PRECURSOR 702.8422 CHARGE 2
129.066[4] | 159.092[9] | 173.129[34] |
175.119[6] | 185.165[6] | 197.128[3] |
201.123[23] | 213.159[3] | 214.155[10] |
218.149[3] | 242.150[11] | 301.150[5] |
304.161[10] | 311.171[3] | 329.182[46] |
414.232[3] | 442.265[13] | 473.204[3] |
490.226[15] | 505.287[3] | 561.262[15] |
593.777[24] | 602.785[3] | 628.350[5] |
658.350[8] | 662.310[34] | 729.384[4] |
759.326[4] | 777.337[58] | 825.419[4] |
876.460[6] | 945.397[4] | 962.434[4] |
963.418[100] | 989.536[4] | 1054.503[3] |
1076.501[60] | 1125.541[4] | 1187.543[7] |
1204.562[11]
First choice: SLQLWDTAGQ[Deamidated]ER
Confidence in the match: 99%
PTMs: deamidation on Q10
Precursor mass error: +1.2 ppm
Explained intensity: 88%
Protein match: Ras-related protein Rab-34 (RAB34, Q9BZG1)
Residues: 102-113
Species: Homo sapiens
Measured neutral mass: 1403.670 Da
Identified fragments: 129.066: int(AG); 159.092: Imm-W; 173.129: a2; 175.119: y1; 201.123: b2; 214.155: int(LQ-28); 242.150: int(LQ); 304.161: y2; 311.171: b3-18; 329.182: b3; 442.265: b4; 473.204: y4-17; 490.226: y4; 561.262: y5; 593.777: y10-18^2+; 602.785: y10^2+; 628.350: b5; 662.310: y6; 759.326: y7-18; 777.337: y7; 963.418: y8; 1076.501: y9; 1187.543: y10-17; 1204.562: y10

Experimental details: The material is from Homo sapiens. MS/MS fragmentation: HCD.